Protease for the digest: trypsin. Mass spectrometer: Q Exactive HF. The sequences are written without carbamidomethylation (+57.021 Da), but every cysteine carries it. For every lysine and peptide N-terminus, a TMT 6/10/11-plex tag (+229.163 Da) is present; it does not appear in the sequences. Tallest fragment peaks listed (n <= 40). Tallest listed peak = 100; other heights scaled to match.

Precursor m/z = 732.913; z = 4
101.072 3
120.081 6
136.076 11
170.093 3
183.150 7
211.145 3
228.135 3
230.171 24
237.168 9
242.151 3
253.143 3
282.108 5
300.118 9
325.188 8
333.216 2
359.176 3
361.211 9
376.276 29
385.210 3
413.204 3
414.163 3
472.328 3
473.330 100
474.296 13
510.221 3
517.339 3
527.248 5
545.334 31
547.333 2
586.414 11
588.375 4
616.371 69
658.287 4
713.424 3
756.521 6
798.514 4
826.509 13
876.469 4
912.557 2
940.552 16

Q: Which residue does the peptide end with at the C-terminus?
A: That is lysine (K).

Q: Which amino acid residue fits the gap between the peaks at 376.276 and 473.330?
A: Difference 97.054, in line with proline (P) (residue mass 97.053).

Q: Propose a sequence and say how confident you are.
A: MLAAPINPSDINMIQGNYGLLPK (99%)

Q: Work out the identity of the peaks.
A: 376.276 -> y1 +K; 473.330 -> y2 +P; 237.168 -> y2²⁺; 586.414 -> y3 +L; 756.521 -> y5 +GL; 361.211 -> b1 +M; 474.296 -> b2 +L; 545.334 -> b3 +A; 616.371 -> b4 +A; 713.424 -> b5 +P; 826.509 -> b6 +I; 940.552 -> b7 +N; 333.216 -> a1; 517.339 -> a3; 588.375 -> a4; 798.514 -> a6; 912.557 -> a7; 183.150 -> int PI-CO; 211.145 -> int PI; 228.135 -> int IN; 242.151 -> int IQ; 282.108 -> int PSD-H2O; 300.118 -> int PSD; 325.188 -> int PIN; 359.176 -> int INM; 413.204 -> int PSDI; 414.163 -> int NPSD; 527.248 -> int PSDIN; 658.287 -> int PSDINM; 101.072 -> imm Q; 136.076 -> imm Y; 230.171 -> cleaved tag

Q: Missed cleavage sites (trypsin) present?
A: Zero.